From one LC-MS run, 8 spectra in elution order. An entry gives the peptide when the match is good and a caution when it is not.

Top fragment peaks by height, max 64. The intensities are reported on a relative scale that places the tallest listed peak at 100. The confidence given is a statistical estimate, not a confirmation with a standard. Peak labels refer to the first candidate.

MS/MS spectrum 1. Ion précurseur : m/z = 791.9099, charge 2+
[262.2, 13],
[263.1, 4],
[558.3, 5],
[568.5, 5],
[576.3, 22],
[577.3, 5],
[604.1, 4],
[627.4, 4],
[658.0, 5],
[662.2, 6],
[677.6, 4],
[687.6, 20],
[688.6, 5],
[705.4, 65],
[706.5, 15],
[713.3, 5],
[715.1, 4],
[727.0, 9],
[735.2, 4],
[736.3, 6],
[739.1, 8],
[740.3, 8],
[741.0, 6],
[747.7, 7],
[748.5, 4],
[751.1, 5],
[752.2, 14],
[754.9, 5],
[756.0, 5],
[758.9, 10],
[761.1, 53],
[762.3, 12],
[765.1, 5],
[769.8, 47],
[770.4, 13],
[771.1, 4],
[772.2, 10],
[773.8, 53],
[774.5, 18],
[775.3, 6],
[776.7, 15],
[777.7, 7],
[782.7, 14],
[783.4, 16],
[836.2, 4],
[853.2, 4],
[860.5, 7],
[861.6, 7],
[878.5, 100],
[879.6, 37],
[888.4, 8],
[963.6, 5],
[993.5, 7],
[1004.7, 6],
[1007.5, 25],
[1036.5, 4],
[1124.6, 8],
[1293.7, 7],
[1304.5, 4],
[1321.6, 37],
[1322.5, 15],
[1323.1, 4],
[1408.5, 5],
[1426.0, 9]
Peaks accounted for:
262.2 y_2 +SR
576.3 y_5 +KGE
705.4 y_6 +E
878.5 b_9
1007.5 b_10 +E
1321.6 b_13 +KGE
558.3 y_5-H2O
860.5 b_9-H2O
1293.7 a_13
782.7 precursor-H2O^2
577.3 y_5 M+1
706.5 y_6 M+1
879.6 b_9 M+1
1322.5 b_13 M+1
Ranked matches:
1. LTAIGLATDEKGESR and a sodium ion in place of a proton (+21.982 Da), position not fixed by the fragments: strong
Observed mass: 1581.805 Da

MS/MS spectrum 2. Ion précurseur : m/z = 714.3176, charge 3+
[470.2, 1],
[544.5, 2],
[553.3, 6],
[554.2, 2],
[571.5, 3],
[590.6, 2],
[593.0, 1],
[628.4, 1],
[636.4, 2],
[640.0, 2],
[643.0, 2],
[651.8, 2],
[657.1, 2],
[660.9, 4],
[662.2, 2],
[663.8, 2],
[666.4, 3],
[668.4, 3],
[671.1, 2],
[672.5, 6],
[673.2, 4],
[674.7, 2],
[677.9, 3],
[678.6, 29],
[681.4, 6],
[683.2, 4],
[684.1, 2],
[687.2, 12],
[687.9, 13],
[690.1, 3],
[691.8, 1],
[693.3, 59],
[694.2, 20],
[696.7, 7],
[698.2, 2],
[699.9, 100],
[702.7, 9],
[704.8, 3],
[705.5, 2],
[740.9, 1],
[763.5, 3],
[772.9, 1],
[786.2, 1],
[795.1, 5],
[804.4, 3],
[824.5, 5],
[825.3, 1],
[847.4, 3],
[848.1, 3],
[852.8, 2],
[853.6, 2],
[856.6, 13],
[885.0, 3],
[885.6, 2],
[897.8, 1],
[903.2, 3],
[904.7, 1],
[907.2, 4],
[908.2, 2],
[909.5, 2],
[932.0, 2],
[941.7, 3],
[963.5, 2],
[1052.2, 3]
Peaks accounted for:
553.3 y_4
668.4 y_5 +D
856.6 y_14^2
554.2 y_4 M+1
Ranked matches:
1. GSALTPINM(ox)ESGNFDSKYR, carrying a calcium ion in place of two protons (+37.947 Da) at an undetermined site: weak
Observed mass: 2139.931 Da

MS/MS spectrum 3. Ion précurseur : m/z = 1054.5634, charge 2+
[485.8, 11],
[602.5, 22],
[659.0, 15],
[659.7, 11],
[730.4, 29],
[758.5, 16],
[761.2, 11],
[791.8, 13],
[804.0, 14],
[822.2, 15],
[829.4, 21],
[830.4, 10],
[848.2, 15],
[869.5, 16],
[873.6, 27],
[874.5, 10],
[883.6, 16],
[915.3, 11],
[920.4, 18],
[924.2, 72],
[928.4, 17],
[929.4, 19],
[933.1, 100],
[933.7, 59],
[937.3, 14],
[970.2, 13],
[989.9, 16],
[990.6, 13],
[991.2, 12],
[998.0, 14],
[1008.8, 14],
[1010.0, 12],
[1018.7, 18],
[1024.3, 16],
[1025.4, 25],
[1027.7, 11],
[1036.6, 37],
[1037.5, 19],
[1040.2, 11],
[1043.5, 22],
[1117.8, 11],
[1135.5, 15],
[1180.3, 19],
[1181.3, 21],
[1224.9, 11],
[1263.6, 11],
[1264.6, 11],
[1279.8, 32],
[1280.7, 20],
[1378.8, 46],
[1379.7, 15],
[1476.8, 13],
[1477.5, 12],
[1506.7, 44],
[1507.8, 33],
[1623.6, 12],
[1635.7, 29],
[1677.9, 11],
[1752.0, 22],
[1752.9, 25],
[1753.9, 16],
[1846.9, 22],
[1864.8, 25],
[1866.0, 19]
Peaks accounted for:
1279.8 y_12
1378.8 y_13 +V
1506.7 y_15 +GA
1635.7 y_16 +E
602.5 b_5
730.4 b_7 +GA
829.4 b_8 +V
928.4 b_9 +V
1043.5 b_10 +D
1476.8 b_15
1752.0 b_17 +FK
1864.8 b_18 +I
933.1 b_18^2
1025.4 b_10-H2O
1846.9 b_18-H2O
924.2 b_18-H2O^2
873.6 y_8-H2O or y_17-H2O^2
830.4 b_8 M+1
1280.7 y_12 M+1
1379.7 y_13 M+1
1507.8 y_15 M+1
1752.9 b_17 M+1
Ranked matches:
1. VAC(pam)KEGAVVDSSTSAFKIPK: weak
Observed mass: 2107.112 Da

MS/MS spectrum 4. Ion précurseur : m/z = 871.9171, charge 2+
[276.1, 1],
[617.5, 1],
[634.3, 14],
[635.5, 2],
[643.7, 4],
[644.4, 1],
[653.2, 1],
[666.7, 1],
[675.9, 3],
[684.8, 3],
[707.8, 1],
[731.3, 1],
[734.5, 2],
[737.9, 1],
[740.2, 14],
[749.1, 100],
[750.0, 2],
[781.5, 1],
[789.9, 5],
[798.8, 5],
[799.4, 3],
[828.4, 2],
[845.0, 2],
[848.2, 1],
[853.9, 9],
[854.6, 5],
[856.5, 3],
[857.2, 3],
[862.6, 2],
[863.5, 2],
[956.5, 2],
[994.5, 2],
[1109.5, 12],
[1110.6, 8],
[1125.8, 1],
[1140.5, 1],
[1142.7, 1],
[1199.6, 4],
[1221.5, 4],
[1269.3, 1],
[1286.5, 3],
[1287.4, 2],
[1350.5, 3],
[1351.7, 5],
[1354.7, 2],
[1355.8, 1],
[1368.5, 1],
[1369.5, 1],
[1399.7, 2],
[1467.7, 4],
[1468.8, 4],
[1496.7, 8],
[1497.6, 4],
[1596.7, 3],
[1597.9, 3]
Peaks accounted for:
634.3 y_5
1199.6 y_10
1286.5 y_11 +S
643.7 y_11^2
1496.7 y_13 +PI
749.1 y_13^2
1109.5 b_10
1354.7 b_12 +NM
1467.7 b_13 +I
1596.7 b_14 +E
740.2 y_13-H2O^2
635.5 y_5 M+1
1110.6 b_10 M+1
1287.4 y_11 M+1
1355.8 b_12 M+1
1468.8 b_13 M+1
1497.6 y_13 M+1
1597.9 b_14 M+1
Ranked matches:
1. FVPISGWQGDNMIEK, carrying a sodium ion in place of a proton (+21.982 Da) at an undetermined site: strong
Observed mass: 1741.820 Da

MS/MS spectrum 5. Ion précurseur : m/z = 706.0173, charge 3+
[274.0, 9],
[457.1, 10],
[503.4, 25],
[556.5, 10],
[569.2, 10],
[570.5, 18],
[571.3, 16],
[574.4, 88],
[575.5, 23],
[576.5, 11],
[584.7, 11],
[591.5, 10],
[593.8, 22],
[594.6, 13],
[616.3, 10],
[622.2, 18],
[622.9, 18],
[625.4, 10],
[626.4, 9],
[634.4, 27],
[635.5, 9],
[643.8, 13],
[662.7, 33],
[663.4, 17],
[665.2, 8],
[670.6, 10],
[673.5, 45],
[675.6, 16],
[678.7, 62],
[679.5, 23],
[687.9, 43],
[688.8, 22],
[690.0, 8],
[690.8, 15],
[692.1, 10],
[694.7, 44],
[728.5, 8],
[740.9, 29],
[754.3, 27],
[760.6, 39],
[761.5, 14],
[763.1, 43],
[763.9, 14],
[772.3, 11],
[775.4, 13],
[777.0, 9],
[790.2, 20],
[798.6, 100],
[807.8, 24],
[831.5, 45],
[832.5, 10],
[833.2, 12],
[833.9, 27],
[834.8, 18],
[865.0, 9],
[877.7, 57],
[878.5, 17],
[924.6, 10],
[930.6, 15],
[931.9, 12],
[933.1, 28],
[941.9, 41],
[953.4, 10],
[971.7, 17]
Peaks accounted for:
503.4 y_4
574.4 y_5 +A
673.5 y_6 +V
760.6 y_7 +S
831.5 y_8 +A
930.6 y_9 +V
662.7 y_13^2
740.9 y_15^2 +GV
798.6 y_16^2 +D
877.7 y_18^2 +SA
941.9 y_19^2 +Q
593.8 b_12^2
678.7 b_14^2 +VA
971.7 b_20^2
556.5 y_5-H2O
775.4 b_8-NH3
763.1 b_16-H2O^2
634.4 y_12^2 or b_13-H2O^2
575.5 y_5 M+1
761.5 y_7 M+1
Ranked matches:
1. FSQSADGVGTDVVASVANTIR with a sodium ion in place of a proton (+21.982 Da); the site is not settled: strong
Observed mass: 2115.030 Da

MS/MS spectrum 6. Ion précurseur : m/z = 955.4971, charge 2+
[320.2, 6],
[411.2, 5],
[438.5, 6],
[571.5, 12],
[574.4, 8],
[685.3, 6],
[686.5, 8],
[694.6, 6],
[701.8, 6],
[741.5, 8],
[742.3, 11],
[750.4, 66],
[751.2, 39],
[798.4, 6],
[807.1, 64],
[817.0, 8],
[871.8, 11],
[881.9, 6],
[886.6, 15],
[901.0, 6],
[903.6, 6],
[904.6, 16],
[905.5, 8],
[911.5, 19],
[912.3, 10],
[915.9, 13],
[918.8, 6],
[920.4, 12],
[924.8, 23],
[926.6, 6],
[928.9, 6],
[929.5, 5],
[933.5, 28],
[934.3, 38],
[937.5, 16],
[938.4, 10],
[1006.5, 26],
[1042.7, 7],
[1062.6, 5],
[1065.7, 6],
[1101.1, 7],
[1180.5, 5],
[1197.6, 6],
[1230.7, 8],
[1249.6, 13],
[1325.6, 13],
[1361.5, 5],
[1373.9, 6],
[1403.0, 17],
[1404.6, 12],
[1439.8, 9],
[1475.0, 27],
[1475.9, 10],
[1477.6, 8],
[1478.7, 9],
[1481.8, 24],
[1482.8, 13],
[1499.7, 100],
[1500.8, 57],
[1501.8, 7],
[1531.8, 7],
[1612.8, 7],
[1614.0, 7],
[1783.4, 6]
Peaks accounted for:
904.6 y_8
1403.0 y_12
1499.7 y_13 +P
1612.8 y_14 +L
807.1 y_14^2
871.8 y_15^2 +E
920.4 y_16^2 +P
411.2 b_4
1006.5 b_9
1361.5 b_12 +ELL
1475.0 b_13 +L
886.6 y_8-H2O
1481.8 y_13-H2O
741.5 y_13-H2O^2
1230.7 b_11-H2O
750.4 b_7-H2O or y_13^2
905.5 y_8 M+1
1475.9 b_13 M+1
1482.8 y_13-H2O M+1
1500.8 y_13 M+1
1614.0 y_14 M+1
Ranked matches:
1. APELPPYTDELLLTTSK plus a sodium ion in place of a proton (+21.982 Da), site not determined: strong
Observed mass: 1908.980 Da

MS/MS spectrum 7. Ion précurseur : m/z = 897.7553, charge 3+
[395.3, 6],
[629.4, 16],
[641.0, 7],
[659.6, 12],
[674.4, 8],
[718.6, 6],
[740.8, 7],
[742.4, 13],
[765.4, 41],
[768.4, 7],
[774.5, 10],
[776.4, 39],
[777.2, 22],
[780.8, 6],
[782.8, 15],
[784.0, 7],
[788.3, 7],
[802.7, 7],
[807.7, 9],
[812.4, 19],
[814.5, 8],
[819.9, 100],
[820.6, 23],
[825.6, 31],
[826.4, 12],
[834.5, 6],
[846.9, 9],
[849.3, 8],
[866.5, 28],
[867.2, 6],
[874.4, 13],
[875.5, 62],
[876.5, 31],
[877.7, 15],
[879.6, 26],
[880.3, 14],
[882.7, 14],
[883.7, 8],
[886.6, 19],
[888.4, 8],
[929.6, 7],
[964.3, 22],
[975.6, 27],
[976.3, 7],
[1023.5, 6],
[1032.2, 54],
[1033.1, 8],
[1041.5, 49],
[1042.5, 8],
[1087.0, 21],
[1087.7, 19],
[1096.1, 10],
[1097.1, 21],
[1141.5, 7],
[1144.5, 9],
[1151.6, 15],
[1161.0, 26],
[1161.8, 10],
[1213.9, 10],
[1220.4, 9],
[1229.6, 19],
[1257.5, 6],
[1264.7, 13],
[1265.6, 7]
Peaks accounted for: nothing assigned
Ranked matches: not identified
Observed mass: 2690.244 Da

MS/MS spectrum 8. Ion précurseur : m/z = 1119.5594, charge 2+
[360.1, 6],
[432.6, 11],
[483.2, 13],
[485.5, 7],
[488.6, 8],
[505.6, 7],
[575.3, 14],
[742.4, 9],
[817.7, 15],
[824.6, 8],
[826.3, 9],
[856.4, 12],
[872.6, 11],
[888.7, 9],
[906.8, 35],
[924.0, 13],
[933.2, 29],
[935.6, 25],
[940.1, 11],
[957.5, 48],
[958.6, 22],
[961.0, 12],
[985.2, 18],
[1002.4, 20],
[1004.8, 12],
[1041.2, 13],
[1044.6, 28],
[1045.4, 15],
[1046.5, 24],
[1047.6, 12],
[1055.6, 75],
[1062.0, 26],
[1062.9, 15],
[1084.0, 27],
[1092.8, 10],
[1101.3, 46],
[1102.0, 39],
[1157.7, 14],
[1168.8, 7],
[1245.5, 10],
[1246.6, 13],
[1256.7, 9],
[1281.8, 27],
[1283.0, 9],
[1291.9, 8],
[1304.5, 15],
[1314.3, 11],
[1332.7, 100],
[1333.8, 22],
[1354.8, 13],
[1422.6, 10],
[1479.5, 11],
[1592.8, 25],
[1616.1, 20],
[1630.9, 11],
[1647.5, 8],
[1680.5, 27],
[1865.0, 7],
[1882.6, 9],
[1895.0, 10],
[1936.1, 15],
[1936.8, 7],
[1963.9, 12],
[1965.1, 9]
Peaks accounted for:
906.8 y_8
1168.8 y_10 +FD
1281.8 y_11 +L
957.5 b_9
1332.7 b_12 +LFD
1592.8 b_14 +FI
1865.0 b_17 +ASN
1963.9 b_18 +V
872.6 y_16-H2O^2
958.6 b_9 M+1
1283.0 y_11 M+1
1333.8 b_12 M+1
1965.1 b_18 M+1
Ranked matches:
1. YALEGNATDLFDFIASNVKK with a sodium ion in place of a proton (+21.982 Da) (unlocalised): strong
Observed mass: 2237.104 Da

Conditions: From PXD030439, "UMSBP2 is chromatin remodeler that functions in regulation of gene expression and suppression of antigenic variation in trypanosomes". The material is from Trypanosoma brucei. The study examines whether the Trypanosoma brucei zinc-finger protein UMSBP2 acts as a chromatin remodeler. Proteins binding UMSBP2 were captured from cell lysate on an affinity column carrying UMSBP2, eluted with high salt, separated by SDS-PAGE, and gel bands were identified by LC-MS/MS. Recorded for this sample: material: cell lysate; treatment: affinity pull-down with TbUMSBP2 bait; extract: high-salt eluate, SDS-PAGE gel band, tryptic digest. The peptides result from digestion with trypsin. The fragmentation method was CID, and the measurements were made on LTQ Orbitrap. Fragment masses are of low resolution, good to about 0.5 m/z.